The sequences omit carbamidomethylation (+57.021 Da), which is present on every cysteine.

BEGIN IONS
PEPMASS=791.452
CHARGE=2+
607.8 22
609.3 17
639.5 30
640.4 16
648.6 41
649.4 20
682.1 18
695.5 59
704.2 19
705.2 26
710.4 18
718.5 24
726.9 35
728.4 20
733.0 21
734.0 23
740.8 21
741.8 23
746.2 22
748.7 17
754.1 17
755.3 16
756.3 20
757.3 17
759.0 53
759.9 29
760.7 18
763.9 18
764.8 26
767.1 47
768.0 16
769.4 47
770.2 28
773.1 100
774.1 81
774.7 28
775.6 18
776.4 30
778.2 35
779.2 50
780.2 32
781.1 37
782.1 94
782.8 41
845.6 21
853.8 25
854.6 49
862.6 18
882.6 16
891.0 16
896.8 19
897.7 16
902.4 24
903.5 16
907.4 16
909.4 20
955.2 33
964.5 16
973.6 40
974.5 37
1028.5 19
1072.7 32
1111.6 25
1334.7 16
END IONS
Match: TALSHVQNLITGVTK
How sure: confident, 99%
Other candidates: -
Formula: C69H120N20O22; Calculated monoisotopic mass: 1580.8886 Da; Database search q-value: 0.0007; Taxon: Ceratopteris richardii; Neutral mass: 1580.889 Da; Residues whose order the peaks leave open: T1-H5, N8-L9, I10-V13, T14-K15
Assigned peaks: y8 (845.6), y9 (973.6), y10 (1072.7), b6 (609.3), b9 (964.5), b13 (1334.7), p-H2O²⁺ (782.1)

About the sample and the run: organism=Ceratopteris richardii. The protease used was trypsin. Spectra were acquired on Orbitrap Fusion. Fragments were measured at unit resolution, so match them within 0.5 m/z.